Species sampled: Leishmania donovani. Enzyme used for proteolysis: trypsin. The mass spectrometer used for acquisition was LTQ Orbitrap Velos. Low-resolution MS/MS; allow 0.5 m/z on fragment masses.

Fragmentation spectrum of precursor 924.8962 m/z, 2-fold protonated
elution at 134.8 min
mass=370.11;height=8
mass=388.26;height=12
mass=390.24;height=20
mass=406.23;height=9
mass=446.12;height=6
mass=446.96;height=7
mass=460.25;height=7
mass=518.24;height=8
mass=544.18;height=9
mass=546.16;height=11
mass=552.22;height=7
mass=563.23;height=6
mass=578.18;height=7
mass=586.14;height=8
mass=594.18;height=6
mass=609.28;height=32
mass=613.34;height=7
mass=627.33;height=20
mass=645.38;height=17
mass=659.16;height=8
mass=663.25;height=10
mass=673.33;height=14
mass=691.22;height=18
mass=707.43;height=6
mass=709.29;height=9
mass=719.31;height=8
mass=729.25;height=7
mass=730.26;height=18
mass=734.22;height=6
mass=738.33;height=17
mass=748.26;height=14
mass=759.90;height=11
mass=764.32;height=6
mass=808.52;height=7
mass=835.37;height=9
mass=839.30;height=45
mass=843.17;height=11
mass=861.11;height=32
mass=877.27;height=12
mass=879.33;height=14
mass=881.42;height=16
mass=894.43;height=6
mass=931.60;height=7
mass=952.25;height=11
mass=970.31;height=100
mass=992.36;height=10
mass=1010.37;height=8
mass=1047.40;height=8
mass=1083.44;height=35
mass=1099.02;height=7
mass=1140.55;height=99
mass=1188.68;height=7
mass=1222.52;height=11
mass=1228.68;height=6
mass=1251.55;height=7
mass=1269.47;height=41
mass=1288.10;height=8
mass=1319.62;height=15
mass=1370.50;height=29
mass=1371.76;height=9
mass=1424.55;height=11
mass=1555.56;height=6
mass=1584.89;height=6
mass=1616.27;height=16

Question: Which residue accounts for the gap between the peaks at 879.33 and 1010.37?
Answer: Between the peaks lies a gap of 131.04, matching methionine (M), for which the residue mass is 131.04.

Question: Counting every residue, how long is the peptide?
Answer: Length: 16 residues.

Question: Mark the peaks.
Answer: 609.28 -> y5 | 738.33 -> y6 | 839.30 -> y7 | 970.31 -> y8 | 1083.44 -> y9 | 1140.55 -> y10 | 1269.47 -> y11 | 1370.50 -> y12 | 709.29 -> b6 | 879.33 -> b8 | 1010.37 -> b9 | 952.25 -> y8-18 | 1251.55 -> y11-18 | 1424.55 -> y13-17 | 1555.56 -> y14-17 | 390.24 -> b3-18 | 563.23 -> b5-17 | 691.22 -> b6-18 | 748.26 -> b7-18 | 992.36 -> b9-18 | 1222.52 -> b11-18 | 552.22 -> a5

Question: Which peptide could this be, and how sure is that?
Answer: EFMATEGIMTEDEMSK
Estimated confidence: confident, 99%